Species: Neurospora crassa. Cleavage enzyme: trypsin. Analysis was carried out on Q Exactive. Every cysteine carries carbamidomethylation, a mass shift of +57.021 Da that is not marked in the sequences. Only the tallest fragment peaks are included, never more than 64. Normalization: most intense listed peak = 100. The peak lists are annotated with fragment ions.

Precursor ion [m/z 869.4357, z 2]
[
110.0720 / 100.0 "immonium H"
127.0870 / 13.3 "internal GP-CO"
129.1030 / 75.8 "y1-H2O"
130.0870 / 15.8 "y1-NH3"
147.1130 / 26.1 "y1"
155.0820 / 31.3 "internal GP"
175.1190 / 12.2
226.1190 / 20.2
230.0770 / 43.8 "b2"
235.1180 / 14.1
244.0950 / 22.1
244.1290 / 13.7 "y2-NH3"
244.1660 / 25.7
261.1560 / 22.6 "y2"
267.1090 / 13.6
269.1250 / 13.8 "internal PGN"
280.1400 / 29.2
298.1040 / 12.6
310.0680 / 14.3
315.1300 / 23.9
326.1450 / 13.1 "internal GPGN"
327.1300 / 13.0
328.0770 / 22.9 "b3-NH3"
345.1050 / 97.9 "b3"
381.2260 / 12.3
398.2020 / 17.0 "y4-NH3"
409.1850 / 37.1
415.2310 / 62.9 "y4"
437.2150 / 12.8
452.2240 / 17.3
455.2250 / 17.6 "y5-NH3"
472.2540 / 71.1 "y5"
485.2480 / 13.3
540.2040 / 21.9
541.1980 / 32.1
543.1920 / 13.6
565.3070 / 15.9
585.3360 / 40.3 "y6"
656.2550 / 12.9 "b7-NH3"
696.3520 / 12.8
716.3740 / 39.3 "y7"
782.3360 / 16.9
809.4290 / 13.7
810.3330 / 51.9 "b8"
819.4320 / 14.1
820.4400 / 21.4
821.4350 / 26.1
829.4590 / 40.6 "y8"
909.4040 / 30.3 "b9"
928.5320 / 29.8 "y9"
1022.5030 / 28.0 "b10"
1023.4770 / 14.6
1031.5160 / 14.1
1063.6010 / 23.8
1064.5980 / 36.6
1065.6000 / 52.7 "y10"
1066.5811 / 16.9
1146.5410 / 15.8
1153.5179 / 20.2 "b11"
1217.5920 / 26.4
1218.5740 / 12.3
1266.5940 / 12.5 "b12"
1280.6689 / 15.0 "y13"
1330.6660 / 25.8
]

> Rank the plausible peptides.
DNDLSGAHVIMLGPGNK
How sure: almost certain, 99%
Next best: none

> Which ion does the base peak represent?
m/z 110.0720 is identified as immonium H, representing the immonium ion of histidine.

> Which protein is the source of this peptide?
1-(5-phosphoribosyl)-5-[(5-phosphoribosylamino)methylideneamino] imidazole-4-carboxamide isomerase (his-7, Q7RXQ8), residues 49 to 65.